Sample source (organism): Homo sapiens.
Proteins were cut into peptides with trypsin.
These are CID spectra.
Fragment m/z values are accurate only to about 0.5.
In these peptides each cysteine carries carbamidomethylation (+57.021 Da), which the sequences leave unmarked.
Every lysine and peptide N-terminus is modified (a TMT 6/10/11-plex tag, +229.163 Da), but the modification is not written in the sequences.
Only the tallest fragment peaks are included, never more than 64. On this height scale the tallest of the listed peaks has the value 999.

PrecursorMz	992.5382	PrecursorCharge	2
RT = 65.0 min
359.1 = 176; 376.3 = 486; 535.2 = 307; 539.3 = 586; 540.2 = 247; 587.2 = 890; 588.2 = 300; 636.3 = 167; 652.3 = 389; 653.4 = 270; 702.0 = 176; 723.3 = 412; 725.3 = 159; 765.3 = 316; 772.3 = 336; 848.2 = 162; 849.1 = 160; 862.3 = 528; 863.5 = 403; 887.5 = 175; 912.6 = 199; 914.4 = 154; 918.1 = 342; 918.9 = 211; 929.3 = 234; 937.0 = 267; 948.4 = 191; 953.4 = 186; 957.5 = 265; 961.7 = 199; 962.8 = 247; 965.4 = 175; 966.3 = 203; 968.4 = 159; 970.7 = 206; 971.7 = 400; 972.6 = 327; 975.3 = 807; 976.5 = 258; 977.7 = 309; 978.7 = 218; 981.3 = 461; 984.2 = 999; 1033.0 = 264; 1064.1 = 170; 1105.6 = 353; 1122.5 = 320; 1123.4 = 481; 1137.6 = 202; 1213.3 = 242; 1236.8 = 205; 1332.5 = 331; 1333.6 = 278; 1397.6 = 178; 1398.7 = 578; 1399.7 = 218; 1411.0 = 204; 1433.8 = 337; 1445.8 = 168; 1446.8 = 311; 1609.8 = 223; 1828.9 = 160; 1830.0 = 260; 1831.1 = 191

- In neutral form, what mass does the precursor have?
  A neutral mass of 1983.062 Da follows from (m/z − 1.00728) × 2.

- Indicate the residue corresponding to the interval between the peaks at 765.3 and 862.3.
  A gap of 97.0 fits proline (P), residue mass 97.1.

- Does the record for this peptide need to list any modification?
  No modification to report.

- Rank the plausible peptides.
  ELDNFCNPIIYK
Reliability: confident

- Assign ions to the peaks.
  587.2 → b3
539.3 → y2
862.3 → y5
376.3 → y1
652.3 → y3
1332.5 → b9
1122.5 → b7
765.3 → y4
588.2 → b3+i
1333.6 → b9+i
540.2 → y2+i
1397.6 → y9
359.1 → b1
848.2 → b5